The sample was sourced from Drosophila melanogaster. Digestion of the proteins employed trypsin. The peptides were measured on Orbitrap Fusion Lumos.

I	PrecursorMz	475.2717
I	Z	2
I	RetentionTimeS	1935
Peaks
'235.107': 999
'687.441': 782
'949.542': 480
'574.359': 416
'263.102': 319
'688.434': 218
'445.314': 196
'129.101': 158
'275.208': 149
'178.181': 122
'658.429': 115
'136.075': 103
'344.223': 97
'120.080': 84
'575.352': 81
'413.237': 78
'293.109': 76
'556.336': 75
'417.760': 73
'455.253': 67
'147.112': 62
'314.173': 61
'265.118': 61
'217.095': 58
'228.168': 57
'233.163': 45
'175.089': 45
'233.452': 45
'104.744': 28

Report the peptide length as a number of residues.
Peptide length = 8 residues.

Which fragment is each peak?
ion	m/z
y(1) +K	147.112
y(2) +K	275.208
y(4) +AV	445.314
y(5) +E	574.359
y(6) +L	687.441
y(6)++	344.223
y(7)++ +F	417.760
b(2) +DF	263.102
y(1)-H2O	129.101
a(2)	235.107
int. LEA	314.173
int. LEAV	413.237
immonium F	120.080

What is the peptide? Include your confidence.
DFLEAVKK
Confidence: high
Next best: nothing close

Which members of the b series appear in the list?
b2.